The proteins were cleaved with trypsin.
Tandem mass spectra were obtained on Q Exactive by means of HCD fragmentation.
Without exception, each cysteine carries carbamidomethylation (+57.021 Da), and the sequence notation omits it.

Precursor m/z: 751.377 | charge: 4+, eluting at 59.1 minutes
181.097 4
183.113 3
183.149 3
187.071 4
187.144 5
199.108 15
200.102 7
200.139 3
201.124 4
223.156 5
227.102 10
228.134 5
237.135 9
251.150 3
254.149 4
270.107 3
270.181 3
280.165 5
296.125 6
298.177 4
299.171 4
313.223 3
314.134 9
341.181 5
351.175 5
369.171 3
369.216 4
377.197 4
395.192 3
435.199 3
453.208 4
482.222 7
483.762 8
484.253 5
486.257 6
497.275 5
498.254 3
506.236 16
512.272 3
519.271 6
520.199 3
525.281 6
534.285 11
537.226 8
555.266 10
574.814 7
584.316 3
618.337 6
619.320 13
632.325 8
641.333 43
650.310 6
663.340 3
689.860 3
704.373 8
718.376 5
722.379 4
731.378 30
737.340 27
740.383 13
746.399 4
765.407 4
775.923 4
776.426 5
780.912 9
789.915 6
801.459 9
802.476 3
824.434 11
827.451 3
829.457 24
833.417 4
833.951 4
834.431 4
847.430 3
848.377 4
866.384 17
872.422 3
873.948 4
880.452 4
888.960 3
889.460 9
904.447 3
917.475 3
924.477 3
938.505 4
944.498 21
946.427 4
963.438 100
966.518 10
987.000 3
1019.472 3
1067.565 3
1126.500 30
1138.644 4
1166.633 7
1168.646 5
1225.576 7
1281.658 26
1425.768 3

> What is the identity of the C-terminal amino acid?
Arginine, i.e. R.

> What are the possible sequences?
YRADLPLHTVDPTVAQVYPESLCAMR
Reliability: almost certain, 99%

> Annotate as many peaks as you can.
377.197 [y3], 537.226 [y4], 650.310 [y5], 737.340 [y6], 369.171 [y6^2], 866.384 [y7], 963.438 [y8], 482.222 [y8^2], 1126.500 [y9], 1225.576 [y10], 506.236 [b4], 619.320 [b5], 829.457 [b7], 966.518 [b8], 483.762 [b8^2], 1067.565 [b9], 534.285 [b9^2], 1166.633 [b10], 1281.658 [b11], 641.333 [b11^2], 689.860 [b12^2], 740.383 [b13^2], 789.915 [b14^2], 889.460 [b16^2], 520.199 [y4-17], 848.377 [y7-18], 525.281 [b9-18^2], 574.814 [b10-18^2], 632.325 [b11-18^2], 731.378 [b13-18^2], 780.912 [b14-18^2], 880.452 [b16-18^2], 801.459 [a7], 181.097 [internal-PT-18], 183.113 [internal-TV-18], 187.071 [internal-AD], 199.108 [internal-PT], 200.102 [internal-AQ], 200.139 [internal-QV-28], 201.124 [internal-TV], 223.156 [internal-LH-28], 227.102 [internal-PE], 228.134 [internal-QV], 251.150 [internal-LH], 280.165 [internal-PTV-18], 296.125 [internal-DPT-18], 298.177 [internal-PTV], 299.171 [internal-VAQ], 314.134 [internal-DPT], 369.216 [internal-PTVA], 453.208 [internal-HTVD], 497.275 [internal-PTVAQ]

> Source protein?
Cilia- and flagella-associated protein 206 (LMXM_17_0150, E9AQZ0), residues 134 to 159.

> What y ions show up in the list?
y3, y4, y5, y6, y7, y8, y9 and y10.